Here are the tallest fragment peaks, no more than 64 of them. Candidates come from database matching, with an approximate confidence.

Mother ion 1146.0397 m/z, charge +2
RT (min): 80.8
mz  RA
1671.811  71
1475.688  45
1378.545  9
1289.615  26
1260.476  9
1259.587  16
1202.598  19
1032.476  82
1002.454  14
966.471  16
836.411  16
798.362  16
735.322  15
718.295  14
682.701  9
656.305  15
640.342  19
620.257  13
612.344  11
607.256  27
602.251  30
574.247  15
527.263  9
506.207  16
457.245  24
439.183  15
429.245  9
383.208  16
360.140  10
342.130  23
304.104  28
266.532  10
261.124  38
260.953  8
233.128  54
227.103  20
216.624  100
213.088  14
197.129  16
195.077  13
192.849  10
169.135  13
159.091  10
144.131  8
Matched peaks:
- 506.207: y4
- 607.256: y5
- 735.322: y6
- 1032.476: y9
- 1202.598: y11
- 1289.615: y12
- 1475.688: y13
- 1671.811: y15
- 836.411: y15++
- 966.471: y17++
- 360.140: b3
- 620.257: b5
- 1002.454: b8
- 1259.587: b11
- 718.295: y6-NH3
- 213.088: b2-H2O
- 342.130: b3-H2O
- 439.183: b4-H2O
- 602.251: b5-H2O
- 798.362: b7-H2O
- 169.135: int PV-CO
- 197.129: int PV
- 227.103: int EP
- 233.128: int PY-CO
- 261.124: int PY
- 383.208: int PVW
- 457.245: int PYPV
- 527.263: int PVWSG
- 640.342: int PVWSGL
- 159.091: imm W
Sequence: ETEPYPVWSGLPSLQTKDED [90%]
Chemical formula: C102H151N23O37 | Error: +0.3 ppm | Bond coverage: 9 of 19 | Observed mass: 2290.065 Da

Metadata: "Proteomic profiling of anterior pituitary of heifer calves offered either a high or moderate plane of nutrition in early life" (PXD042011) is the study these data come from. organism=Bos taurus. Digestion enzyme: trypsin. Acquisition details: instrument Q Exactive HF, fragmentation HCD.